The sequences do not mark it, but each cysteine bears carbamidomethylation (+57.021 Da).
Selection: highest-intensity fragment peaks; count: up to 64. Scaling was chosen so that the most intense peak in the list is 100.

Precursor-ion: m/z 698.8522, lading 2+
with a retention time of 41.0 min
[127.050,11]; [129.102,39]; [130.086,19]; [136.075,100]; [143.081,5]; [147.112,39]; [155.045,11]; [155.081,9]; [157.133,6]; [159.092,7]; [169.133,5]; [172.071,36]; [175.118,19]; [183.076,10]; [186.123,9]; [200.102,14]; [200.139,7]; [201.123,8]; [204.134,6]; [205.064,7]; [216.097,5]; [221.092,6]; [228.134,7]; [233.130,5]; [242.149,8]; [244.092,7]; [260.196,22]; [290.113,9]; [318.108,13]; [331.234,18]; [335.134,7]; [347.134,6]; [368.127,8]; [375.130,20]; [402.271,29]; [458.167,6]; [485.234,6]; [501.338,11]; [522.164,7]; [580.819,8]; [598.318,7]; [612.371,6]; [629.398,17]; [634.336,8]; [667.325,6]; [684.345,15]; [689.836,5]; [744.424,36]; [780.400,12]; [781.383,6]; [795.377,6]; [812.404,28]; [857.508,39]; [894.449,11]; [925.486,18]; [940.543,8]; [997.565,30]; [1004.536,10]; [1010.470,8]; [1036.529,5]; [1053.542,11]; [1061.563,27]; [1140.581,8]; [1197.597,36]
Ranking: {"AQGSQIQFNFTR": 0.99}
Mods: none
Elemental formula: C61H93N19O19
Calculated monoisotopic mass: 1395.6895 Da
Mass error: +0.2 ppm
Bonds covered: 7 of 11
Neutral mass: 1395.690 Da
Identified fragments:
175.118,y1
684.345,y5
812.404,y6
925.486,y7
1053.542,y8
1140.581,y9
1197.597,y10
200.102,b2
795.377,y6-NH3
183.076,b2-NH3

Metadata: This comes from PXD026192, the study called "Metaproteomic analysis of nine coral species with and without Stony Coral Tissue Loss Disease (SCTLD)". Recorded for this sample: organism: Meandrina meandrites; material: coral nubbin (tissue with skeleton). Digestion protease: trypsin. Mass spectrometer used: Orbitrap Fusion Lumos.